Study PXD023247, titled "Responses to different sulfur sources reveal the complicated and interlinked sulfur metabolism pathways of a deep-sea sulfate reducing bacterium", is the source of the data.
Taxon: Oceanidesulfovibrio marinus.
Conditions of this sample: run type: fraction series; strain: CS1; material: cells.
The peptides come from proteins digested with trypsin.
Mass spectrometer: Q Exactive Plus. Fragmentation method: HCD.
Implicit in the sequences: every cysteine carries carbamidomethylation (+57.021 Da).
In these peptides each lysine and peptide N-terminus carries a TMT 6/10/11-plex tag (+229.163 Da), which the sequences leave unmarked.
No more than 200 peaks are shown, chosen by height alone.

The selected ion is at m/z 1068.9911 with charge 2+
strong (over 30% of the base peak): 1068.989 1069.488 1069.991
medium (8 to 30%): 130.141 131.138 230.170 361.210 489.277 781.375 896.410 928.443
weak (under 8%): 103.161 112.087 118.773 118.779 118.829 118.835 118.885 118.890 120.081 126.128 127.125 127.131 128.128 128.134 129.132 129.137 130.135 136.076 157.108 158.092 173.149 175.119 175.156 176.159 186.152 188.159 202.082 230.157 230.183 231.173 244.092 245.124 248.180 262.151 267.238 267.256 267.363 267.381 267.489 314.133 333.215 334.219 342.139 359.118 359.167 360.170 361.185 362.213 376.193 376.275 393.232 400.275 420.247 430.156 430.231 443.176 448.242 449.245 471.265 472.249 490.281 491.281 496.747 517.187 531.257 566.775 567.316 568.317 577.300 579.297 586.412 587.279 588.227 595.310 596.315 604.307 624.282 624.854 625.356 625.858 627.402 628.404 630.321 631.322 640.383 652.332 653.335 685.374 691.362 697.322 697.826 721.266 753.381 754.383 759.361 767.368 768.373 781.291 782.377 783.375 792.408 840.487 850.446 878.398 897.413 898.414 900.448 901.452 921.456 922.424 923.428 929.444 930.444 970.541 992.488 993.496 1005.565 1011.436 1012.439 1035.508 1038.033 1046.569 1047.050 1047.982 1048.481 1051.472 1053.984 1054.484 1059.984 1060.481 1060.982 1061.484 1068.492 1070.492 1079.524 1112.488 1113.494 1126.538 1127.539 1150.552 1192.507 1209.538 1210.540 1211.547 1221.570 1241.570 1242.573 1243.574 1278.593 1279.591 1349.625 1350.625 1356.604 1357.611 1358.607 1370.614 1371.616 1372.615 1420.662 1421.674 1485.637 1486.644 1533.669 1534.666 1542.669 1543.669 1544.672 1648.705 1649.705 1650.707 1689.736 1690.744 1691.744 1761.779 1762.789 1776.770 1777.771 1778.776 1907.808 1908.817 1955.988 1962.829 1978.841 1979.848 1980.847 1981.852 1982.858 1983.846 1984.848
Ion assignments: 175.119 -> y1; 262.151 -> y2; 376.193 -> y3; 489.277 -> y4; 604.307 -> y5; 767.368 -> y6; 896.410 -> y7; 1011.436 -> y8; 1112.488 -> y9; 1209.538 -> y10; 1356.604 -> y11; 1485.637 -> y12; 1542.669 -> y13; 1689.736 -> y14; 1776.770 -> y15; 361.210 -> b1; 448.242 -> b2; 595.310 -> b3; 652.332 -> b4; 781.375 -> b5; 928.443 -> b6; 1126.538 -> b8; 1241.570 -> b9; 1370.614 -> b10; 1533.669 -> b11; 1648.705 -> b12; 1761.779 -> b13; 157.108 -> y1-H2O; 158.092 -> y1-NH3; 245.124 -> y2-NH3; 359.167 -> y3-NH3; 471.265 -> y4-H2O; 472.249 -> y4-NH3; 587.279 -> y5-NH3; 878.398 -> y7-H2O; 1192.507 -> y10-NH3; 430.231 -> b2-H2O; 577.300 -> b3-H2O; 333.215 -> a1; 420.247 -> a2; 567.316 -> a3; 753.381 -> a5; 900.448 -> a6; 1059.984 -> parent-H2O++; 1068.989 -> parent++; 202.082 -> int(NS); 314.133 -> int(PTD); 443.176 -> int(PTDE); 721.266 -> int(PTDEYD); 112.087 -> imm(R-NH3); 120.081 -> imm(F); 136.076 -> imm(Y); 230.170 -> intact tag; 126.128 -> reporter ion; 127.125 -> reporter ion; 127.131 -> reporter ion; 128.128 -> reporter ion; 128.134 -> reporter ion; 129.132 -> reporter ion; 129.137 -> reporter ion; 130.135 -> reporter ion; 130.141 -> reporter ion; 131.138 -> reporter ion; 231.173 -> intact tag M+1; 334.219 -> a1 M+1; 360.170 -> y3-NH3 M+1; 362.213 -> b1 M+1; 449.245 -> b2 M+1; 490.281 -> y4 M+1; 491.281 -> y4 M+2; 568.317 -> a3 M+1; 596.315 -> b3 M+1; 653.335 -> b4 M+1; 754.383 -> a5 M+1; 768.373 -> y6 M+1; 782.377 -> b5 M+1; 783.375 -> b5 M+2; 897.413 -> y7 M+1; 898.414 -> y7 M+2; 901.452 -> a6 M+1; 929.444 -> b6 M+1; 930.444 -> b6 M+2; 1012.439 -> y8 M+1; 1060.481 -> parent-H2O++ M+1; 1060.982 -> parent-H2O++ M+2; 1061.484 -> parent-H2O++ M+3; 1069.488 -> parent++ M+1; 1069.991 -> parent++ M+2; 1070.492 -> parent++ M+3; 1113.494 -> y9 M+1; 1127.539 -> b8 M+1; 1210.540 -> y10 M+1; 1211.547 -> y10 M+2; 1242.573 -> b9 M+1; 1243.574 -> b9 M+2; 1357.611 -> y11 M+1; 1358.607 -> y11 M+2; 1371.616 -> b10 M+1; 1372.615 -> b10 M+2; 1486.644 -> y12 M+1; 1534.666 -> b11 M+1; 1543.669 -> y13 M+1; 1544.672 -> y13 M+2; 1649.705 -> b12 M+1; 1650.707 -> b12 M+2; 1690.744 -> y14 M+1; 1691.744 -> y14 M+2; 1762.789 -> b13 M+1; 1777.771 -> y15 M+1; 1778.776 -> y15 M+2
Top candidate: MSFGEFPTDEYDLNSR (confidence 99%)
Elemental formula: C91[13C]4H138N21[15N]O32S; Monoisotopic mass: 2135.9673 Da; Intensity explained: 87%; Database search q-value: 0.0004; Protein's organism: Oceanidesulfovibrio marinus; Termini: one end was not made by the enzyme; Residues the ladder does not order: none